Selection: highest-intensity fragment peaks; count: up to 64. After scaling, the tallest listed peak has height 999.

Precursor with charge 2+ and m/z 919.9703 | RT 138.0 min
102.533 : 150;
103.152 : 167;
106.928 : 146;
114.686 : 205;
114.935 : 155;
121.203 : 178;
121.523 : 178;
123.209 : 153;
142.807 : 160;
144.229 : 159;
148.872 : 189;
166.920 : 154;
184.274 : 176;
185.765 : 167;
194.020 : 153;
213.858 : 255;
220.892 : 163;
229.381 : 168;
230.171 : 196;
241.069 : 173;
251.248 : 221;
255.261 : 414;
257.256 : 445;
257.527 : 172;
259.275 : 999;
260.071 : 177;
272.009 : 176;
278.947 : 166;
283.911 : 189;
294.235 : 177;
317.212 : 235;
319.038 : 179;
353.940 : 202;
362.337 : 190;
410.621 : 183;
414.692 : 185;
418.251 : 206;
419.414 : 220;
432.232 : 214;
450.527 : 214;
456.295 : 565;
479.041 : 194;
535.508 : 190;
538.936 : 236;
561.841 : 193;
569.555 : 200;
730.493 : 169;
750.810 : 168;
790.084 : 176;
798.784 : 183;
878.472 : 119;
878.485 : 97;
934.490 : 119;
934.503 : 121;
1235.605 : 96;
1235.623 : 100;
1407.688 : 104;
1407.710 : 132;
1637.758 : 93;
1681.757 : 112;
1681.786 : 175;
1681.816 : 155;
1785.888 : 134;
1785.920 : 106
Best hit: [TMT6plex]-SDATSVDSYIDLPAR, very likely
Molecular formula: C76[13C]4H128N19[15N]O29
Bonds covered: 4 of 14
From protein: Apextrin C-terminal domain-containing protein (MGAL_10B021265, A0A8B6GA86)
Protein positions: 5-19
Residues whose order the peaks leave open: S1-D2, A3-T4, S5-D7, S8-D11, L12-R15
Assigned peaks:
* 230.171 = tag ion
* 432.232 = b2
* 456.295 = y4
* 934.503 = y8
* 1235.623 = y11
* 1407.710 = y13

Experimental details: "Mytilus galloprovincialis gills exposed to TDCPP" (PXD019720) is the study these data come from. The sample was sourced from Mytilus galloprovincialis. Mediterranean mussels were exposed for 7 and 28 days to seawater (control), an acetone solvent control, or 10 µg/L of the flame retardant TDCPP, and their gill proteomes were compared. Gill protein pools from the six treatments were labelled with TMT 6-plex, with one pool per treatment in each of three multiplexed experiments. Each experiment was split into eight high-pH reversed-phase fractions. The sample: run type: fraction series; material: gills; mixed conditions: control, solvent control (acetone) and TDCPP 10 µg/L at 7 and 28 days; extract: high pH reversed-phase peptide fraction; fraction: fraction 2. Digestion: trypsin. Instrument = LTQ Orbitrap Elite.